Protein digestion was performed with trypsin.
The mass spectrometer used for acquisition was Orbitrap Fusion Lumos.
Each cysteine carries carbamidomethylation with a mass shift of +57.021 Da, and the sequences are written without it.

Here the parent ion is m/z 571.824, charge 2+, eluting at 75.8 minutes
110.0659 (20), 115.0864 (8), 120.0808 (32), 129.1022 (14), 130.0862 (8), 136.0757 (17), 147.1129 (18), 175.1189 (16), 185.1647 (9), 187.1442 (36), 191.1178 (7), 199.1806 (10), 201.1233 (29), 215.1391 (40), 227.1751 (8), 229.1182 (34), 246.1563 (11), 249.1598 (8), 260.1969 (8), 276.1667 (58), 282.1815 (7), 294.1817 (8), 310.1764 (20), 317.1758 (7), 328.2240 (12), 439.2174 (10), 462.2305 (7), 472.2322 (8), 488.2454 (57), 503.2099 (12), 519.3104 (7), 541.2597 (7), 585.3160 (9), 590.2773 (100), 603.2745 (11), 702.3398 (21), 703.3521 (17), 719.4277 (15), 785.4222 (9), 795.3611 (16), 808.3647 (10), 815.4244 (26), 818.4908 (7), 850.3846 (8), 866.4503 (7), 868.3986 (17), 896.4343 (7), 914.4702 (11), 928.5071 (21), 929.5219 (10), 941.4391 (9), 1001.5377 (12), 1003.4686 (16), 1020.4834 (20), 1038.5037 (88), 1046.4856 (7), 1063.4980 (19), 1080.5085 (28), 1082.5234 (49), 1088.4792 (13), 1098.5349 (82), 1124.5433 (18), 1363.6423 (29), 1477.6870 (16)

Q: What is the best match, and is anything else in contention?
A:
- TLLLVDPDTR: secure

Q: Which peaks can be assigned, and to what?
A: 175.1189 [y1]; 187.1442 [a2]; 215.1391 [b2]; 276.1667 [y2]; 328.2240 [b3]; 488.2454 [y4]; 603.2745 [y5]; 702.3398 [y6]; 815.4244 [y7]; 928.5071 [y8]

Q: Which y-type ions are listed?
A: y1, y2, y4, y5, y6, y7 and y8.

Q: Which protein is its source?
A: Uncharacterized protein (g.22145, A0A1B6GCI3, Cuerna arida), residues 666 to 675.

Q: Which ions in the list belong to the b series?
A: b2 and b3.

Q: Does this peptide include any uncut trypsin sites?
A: No missed sites.